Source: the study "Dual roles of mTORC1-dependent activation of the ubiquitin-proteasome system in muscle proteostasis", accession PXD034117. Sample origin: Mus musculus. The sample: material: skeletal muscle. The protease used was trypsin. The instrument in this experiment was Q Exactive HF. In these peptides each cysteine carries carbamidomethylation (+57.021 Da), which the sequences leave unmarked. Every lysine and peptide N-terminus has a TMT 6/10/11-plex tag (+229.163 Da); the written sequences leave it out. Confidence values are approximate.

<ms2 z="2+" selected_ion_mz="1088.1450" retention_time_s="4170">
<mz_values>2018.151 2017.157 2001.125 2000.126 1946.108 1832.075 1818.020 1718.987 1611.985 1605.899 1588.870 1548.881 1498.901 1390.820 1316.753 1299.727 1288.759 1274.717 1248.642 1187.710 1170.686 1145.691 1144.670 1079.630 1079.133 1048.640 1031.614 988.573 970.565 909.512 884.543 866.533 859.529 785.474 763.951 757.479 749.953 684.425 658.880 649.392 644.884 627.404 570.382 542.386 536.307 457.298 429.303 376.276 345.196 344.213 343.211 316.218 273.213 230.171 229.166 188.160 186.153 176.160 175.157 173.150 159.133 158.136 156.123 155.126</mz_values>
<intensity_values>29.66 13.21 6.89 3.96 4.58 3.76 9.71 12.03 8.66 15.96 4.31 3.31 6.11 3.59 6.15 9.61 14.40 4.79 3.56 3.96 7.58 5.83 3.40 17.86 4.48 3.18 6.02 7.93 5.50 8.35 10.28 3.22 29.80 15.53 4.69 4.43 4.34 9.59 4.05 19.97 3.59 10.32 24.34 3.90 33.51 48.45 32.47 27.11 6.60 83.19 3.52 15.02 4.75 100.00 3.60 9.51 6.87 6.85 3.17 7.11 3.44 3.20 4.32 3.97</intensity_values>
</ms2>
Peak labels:
tag ion 230.171
b1 344.213
b2 457.298
y2 536.307
a2 429.303
y5 859.529
y1 376.276
b3 570.382
y3 649.392
precursor-NH3^2+ 1079.630
y12 1605.899
b6 785.474
a1 316.218
a10 1288.759
y13 1718.987
b4 627.404
b7 884.543
b10-NH3 1299.727
b5 684.425
y6 988.573
b9-NH3 1170.686
b10 1316.753
b8 1031.614
y6-H2O 970.565
y8-NH3 1274.717
b12^2+ 763.951
precursor-H2O^2+ 1079.133
a6 757.479
y12-NH3 1588.870
b10^2+ 658.880
b9 1187.710
a3 542.386
y14 1832.075
y9 1390.820
y7 1144.670
y11 1548.881
b7-H2O 866.533
Top candidate: NILGGTVFREPIICK
Confidence: 0.99
Mods: only the fixed ones
Elemental formula: C93[13C]8H169N23[15N]2O25S
Calculated monoisotopic mass: 2174.2651 Da
Precursor error: +4.7 ppm
Intensity explained: 77%
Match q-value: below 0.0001
Protein's organism: Mus musculus